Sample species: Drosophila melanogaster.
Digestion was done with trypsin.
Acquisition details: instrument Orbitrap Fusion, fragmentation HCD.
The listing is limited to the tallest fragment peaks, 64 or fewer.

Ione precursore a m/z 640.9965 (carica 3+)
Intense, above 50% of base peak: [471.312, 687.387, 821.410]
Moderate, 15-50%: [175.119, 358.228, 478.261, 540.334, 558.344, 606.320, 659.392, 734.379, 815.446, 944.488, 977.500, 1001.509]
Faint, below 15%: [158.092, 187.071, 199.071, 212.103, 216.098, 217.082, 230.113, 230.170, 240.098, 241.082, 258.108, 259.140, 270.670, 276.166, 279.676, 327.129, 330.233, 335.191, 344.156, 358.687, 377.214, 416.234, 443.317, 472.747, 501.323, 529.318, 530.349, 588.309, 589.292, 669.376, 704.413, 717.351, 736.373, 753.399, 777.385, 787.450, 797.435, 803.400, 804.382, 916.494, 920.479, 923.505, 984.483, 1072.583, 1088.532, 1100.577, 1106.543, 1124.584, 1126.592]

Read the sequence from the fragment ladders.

The precursor, m/z 640.9965 with charge state 3+, has neutral mass 1919.968 Da.

y series (read from the C-terminus; start 19.018, water plus a proton):
y1 175.119: +156.101 = R
y2 276.166: +101.047 = T
y3 377.214: +101.048 = T
y4 478.261: +101.047 = T
y5 606.320: +128.059 = Q
y6 734.379: +128.059 = Q
y7 821.410: +87.031 = S
y8 920.479: +99.069 = V
y9 977.500: +57.021 = G
y10 1106.543: +129.043 = E
Delta (MH+ - last y): 814.43 = a gap, not read here

From the N-terminus, the b series, with one proton (1.007) as its origin:
b1 358.228: +357.221 = Q with the terminal +229.16
b2 471.312: +113.084 = L/I
b3 558.344: +87.032 = S
b4 687.387: +129.043 = E
b5 815.446: +128.059 = Q
b6 944.488: +129.042 = E
b7 1001.509: +57.021 = G
b8 1100.577: +99.068 = V

Spectrum assigned to [+229.1629]-QLSEQEGVSQQTTTR (calc. 1919.975 Da). The steps do not tell L from I, so the letters chosen there are not shown by the ladders.

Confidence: 99%
Annotated peaks: 175.119 (y_1) | 276.166 (y_2) | 377.214 (y_3) | 478.261 (y_4) | 606.320 (y_5) | 734.379 (y_6) | 821.410 (y_7) | 920.479 (y_8) | 977.500 (y_9) | 1106.543 (y_10) | 358.228 (b_1) | 471.312 (b_2) | 558.344 (b_3) | 687.387 (b_4) | 815.446 (b_5) | 944.488 (b_6) | 1001.509 (b_7) | 1100.577 (b_8) | 158.092 (y_1-NH3) | 259.140 (y_2-NH3) | 588.309 (y_5-H2O) | 589.292 (y_5-NH3) | 717.351 (y_6-NH3) | 358.687 (y_6-H2O 2+) | 803.400 (y_7-H2O) | 804.382 (y_7-NH3) | 1088.532 (y_10-H2O) | 540.334 (b_3-H2O) | 669.376 (b_4-H2O) | 797.435 (b_5-H2O) | 984.483 (b_7-NH3) | 330.233 (a_1) | 443.317 (a_2) | 530.349 (a_3) | 659.392 (a_4) | 787.450 (a_5) | 916.494 (a_6) | 1072.583 (a_8) | 187.071 (internal EG) | 199.071 (internal SE-H2O) | 212.103 (internal QT-H2O) | 216.098 (internal SQ) | 217.082 (internal SE) | 230.113 (internal QT) | 240.098 (internal EQ-H2O) | 258.108 (internal EQ) | 344.156 (internal SQQ) | 230.170 (cleaved tag)